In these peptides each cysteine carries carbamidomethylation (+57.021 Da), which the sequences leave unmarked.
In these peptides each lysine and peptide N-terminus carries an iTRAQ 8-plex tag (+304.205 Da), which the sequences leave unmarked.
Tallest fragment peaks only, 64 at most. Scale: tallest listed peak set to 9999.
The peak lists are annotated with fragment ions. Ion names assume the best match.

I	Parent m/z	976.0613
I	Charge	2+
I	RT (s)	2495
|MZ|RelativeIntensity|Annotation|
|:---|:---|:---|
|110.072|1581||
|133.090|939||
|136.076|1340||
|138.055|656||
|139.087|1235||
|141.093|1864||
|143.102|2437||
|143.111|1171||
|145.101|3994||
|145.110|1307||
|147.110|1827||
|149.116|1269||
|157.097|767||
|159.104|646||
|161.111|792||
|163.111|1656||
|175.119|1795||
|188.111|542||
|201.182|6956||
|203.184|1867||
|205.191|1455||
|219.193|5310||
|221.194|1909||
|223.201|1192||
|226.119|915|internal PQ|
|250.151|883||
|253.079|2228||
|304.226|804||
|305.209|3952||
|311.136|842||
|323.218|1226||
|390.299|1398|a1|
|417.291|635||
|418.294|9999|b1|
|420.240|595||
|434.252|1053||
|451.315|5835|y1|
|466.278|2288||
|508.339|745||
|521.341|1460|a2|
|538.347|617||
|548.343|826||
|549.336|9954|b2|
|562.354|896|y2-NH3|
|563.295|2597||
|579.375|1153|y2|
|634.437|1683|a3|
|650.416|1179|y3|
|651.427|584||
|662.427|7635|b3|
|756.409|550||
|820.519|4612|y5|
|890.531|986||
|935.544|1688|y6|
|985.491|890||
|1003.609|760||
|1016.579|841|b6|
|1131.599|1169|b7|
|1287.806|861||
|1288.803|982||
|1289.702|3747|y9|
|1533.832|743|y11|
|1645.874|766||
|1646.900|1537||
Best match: LMLPQEDGLAQK, 99%
PTMs: only the fixed ones | Formula: C72[13C]14H147N21[15N]2O25S | Calculated monoisotopic mass: 1950.1070 Da | Mass error: +0.6 ppm | Matched intensity: 43% | Bond coverage: 8 of 11 | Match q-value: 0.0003 | Measured neutral mass: 1950.108 Da | Stretches of unproven order: P4-E6, G8-L9

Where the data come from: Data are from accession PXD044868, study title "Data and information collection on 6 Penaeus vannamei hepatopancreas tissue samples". The material is from Penaeus vannamei. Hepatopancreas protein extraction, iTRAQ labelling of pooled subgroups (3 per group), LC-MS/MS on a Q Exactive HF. Recorded for this sample: material: hepatopancreas; treatment: white spot syndrome virus infection; time: 12 h post infection. The enzyme used for digestion was trypsin. The peptides were measured on Q Exactive HF.